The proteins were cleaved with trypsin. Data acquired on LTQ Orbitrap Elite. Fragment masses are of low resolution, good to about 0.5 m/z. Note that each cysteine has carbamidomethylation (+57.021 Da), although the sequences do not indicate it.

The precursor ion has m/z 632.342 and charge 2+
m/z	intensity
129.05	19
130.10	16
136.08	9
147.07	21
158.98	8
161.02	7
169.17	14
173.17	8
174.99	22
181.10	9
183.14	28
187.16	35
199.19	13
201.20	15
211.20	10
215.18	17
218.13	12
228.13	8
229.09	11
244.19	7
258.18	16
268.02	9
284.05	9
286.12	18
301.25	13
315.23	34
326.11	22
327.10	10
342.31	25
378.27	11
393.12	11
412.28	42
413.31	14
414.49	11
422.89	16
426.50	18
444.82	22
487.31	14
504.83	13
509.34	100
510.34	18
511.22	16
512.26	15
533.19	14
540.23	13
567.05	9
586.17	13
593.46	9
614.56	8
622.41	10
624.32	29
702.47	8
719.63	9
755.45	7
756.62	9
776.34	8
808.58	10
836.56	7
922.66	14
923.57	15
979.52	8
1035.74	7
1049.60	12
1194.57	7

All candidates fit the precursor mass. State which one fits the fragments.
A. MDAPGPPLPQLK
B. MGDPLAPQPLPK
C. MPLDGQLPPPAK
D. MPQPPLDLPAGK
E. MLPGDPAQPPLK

C.

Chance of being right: 99%
Assignments:
y1: 147.07
y2: 218.13
y3: 315.23
y4: 412.28
y5: 509.34
y6: 622.41
y9: 922.66
y10: 1035.74
y11 2+: 567.05
b2: 229.09
b3: 342.31
b7: 755.45
y1-H2O: 129.05
b2-H2O: 211.20
b6-H2O: 624.32
a2 or y2-NH3: 201.20
y4 iso1: 413.31
y5 iso1: 510.34